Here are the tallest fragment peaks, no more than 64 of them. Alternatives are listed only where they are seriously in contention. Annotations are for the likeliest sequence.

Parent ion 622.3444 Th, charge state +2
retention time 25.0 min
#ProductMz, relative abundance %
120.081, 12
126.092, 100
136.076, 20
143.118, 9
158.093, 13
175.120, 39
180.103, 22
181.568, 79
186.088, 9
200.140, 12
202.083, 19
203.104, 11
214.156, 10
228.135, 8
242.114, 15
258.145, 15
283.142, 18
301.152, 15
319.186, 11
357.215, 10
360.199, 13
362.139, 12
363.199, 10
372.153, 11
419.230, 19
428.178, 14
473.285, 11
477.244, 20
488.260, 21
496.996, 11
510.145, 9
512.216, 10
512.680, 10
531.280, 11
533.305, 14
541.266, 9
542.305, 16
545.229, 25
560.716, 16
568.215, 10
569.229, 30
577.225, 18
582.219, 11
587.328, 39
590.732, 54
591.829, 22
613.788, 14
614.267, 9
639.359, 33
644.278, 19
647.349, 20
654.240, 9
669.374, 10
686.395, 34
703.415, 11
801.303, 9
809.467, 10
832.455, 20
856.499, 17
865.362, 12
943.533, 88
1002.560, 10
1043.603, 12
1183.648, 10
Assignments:
175.120	y1
360.199	y3
488.260	y4
587.328	y5
686.395	y6
856.499	y7
943.533	y8
202.083	b2
301.152	b3
158.093	y1-NH3
669.374	y6-NH3
283.142	b3-H2O
541.266	b5-NH3
357.215	internal-VSK[Acetyl]
126.092	imm K(ac)-NH3
143.118	imm K(ac)
Potential peptides:
- NSVSK[Acetyl]VVQANR 99%
PTMs: acetylation on K5
Share of listed intensity explained: 37%
Bonds covered: 8 of 10
Protein: Arginase (CAR1, P00812)
Location: 104-114
Species: Saccharomyces cerevisiae
Stretches of unproven order: N1-S2, A9-N10

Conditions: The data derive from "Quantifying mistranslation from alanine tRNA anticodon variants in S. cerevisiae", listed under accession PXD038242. Sampled organism(s): Saccharomyces cerevisiae. Digestion: trypsin. These are HCD spectra acquired on Orbitrap Eclipse.